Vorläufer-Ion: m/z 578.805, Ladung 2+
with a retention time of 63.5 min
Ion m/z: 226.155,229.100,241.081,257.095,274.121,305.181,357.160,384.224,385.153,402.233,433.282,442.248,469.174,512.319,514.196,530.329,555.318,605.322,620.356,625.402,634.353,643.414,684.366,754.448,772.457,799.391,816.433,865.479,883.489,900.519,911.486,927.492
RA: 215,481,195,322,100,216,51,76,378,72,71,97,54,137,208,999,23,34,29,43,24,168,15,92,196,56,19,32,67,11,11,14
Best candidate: C(pyrocam)LQEIPKGTK - 75%
Measured neutral mass: 1155.595 Da
Fragment ions: 226.155 (int(PK)); 229.100 (a2); 257.095 (b2); 305.181 (y3); 357.160 (a3); 384.224 (int(PKGT)); 385.153 (b3); 433.282 (y4); 442.248 (y8-NH3²⁺); 512.319 (y5-H2O); 514.196 (b4); 530.329 (y5); 625.402 (y6-H2O); 643.414 (y6); 754.448 (y7-H2O); 772.457 (y7); 883.489 (y8-NH3); 900.519 (y8)

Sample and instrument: Organism: Salmo salar. Experimental condition: material: blood plasma. Proteolysis: trypsin. The peptides were measured on Q Exactive.